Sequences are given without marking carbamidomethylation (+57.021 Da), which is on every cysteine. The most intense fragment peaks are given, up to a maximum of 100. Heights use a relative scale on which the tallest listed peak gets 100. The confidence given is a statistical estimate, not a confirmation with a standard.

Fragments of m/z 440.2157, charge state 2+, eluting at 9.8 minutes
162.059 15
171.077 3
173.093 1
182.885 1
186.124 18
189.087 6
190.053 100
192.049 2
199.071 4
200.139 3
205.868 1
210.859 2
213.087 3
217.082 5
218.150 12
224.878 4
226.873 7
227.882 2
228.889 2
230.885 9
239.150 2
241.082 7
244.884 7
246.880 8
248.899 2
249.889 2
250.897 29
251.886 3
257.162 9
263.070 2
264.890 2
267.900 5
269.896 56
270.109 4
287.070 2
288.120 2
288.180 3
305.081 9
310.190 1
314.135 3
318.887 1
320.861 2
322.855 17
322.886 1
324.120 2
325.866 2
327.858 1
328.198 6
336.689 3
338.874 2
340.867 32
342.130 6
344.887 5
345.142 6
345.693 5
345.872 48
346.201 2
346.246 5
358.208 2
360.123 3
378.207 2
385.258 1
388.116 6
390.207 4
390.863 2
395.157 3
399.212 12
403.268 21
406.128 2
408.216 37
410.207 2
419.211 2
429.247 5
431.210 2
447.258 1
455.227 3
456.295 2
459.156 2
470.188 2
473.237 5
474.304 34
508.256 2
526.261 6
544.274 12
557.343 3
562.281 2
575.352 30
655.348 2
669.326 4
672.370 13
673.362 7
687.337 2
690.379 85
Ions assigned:
218.150	y2
346.246	y3
403.268	y4
474.304	y5
575.352	y6
288.180	y6(2+)
690.379	y7
345.693	y7(2+)
190.053	b1
305.081	b2
406.128	b3
200.139	y2-H2O
385.258	y4-H2O
557.343	y6-H2O
672.370	y7-H2O
336.689	y7-H2O(2+)
241.082	b2-CH4SO
287.070	b2-H2O
342.130	b3-CH4SO
388.116	b3-H2O
459.156	b4-H2O
470.188	b5-CH4SO
162.059	a1
408.216	precursor-CH4SO(2+)
431.210	precursor-H2O(2+)
173.093	internal-TA
186.124	internal-GK
189.087	internal-DT-CO
199.071	internal-DT-H2O
217.082	internal-DT
257.162	internal-AGK
270.109	internal-DTA-H2O
288.120	internal-DTA
328.198	internal-AGKA
345.142	internal-DTAG
358.208	internal-TAGK
Shortlist:
1. [+42.0106]-M[+15.9949]DTAGKAK - 0.99
Molecular formula: C35H62N10O14S; Backbone bonds with an ion: 6 of 7; Residues whose order the peaks leave open: A7-K8

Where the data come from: Biological source: Nicotiana benthamiana. The study asks how TOR kinase regulates the chloroplast ppGpp synthase RSH3. Proteomic runs in Nicotiana benthamiana leaves test proximity labelling of proteins by TurboID-LST8 against a TurboID-YFP control (with or without co-expressed RSH3-GFP, 30 min or 2 h biotin). They also map phosphosites on immunoprecipitated RSH3 N-terminal region-GFP after TOR inhibition with AZD-8055 or a mock control. Experimental condition: material: leaf; treatment: AZD-8055 (TOR inhibitor); dose: 10 µM. Protease: trypsin. The instrument in this experiment was Q Exactive; ions were fragmented by HCD.